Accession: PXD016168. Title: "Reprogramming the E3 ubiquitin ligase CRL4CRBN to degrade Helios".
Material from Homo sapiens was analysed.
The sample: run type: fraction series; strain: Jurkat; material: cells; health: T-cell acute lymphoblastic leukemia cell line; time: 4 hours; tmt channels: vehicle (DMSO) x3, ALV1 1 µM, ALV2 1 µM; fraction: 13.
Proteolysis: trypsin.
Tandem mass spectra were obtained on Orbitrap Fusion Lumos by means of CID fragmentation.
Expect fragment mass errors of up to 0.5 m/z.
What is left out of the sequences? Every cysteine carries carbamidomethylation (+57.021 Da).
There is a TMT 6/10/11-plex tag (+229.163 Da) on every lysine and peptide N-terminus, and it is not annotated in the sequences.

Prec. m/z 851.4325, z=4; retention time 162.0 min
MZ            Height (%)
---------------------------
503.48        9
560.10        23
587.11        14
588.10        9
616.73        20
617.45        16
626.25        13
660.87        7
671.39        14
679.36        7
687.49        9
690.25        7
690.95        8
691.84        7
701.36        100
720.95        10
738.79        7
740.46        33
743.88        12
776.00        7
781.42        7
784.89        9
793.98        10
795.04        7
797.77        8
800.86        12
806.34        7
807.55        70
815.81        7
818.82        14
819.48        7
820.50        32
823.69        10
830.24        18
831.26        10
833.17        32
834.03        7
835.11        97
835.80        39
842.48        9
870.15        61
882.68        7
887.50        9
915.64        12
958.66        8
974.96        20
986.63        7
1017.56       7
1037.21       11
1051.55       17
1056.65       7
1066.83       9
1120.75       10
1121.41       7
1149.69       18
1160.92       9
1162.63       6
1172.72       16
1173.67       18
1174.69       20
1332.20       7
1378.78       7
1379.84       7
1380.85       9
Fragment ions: y(6) = 740.46, y(7) +M(ox) = 887.50, y(8) +A = 958.66, y(10) +GF = 1162.63, y(14)(2+) = 833.17, y(15)(2+) +V = 882.68, y(17)(2+) +HA = 986.63, y(18)(2+) +T = 1037.21, y(20)(3+) +GV = 743.88, y(21)(2+) +D = 1172.72, y(23)(3+) +SG = 830.24, b(5) = 687.49, b(7) +LD = 915.64, b(10) +SGD = 1174.69, b(15)(2+) = 820.50, b(16)(2+) +V = 870.15, b(18)(2+) +PI = 974.96, b(19)(2+) +Y = 1056.65, b(20)(2+) +E = 1121.41, b(21)(2+) +G = 1149.69, b(24)(2+) +FAM(ox) = 1332.20, b(25)(2+) +P = 1380.85
Rank 1: TTGVVLDSGDGVTHAVPIYEGFAM(ox)PHSIMR
P(correct): 98%
Other candidates: none in contention
Theoretical neutral mass: 3401.6951 Da; Precursor error: +1.7 ppm; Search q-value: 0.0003; Observed mass: 3401.701 Da; Order taken from the database: T1-V5, L6-D7, S8-G9, G11-V12, H14-A15, P17-I18, H26-R30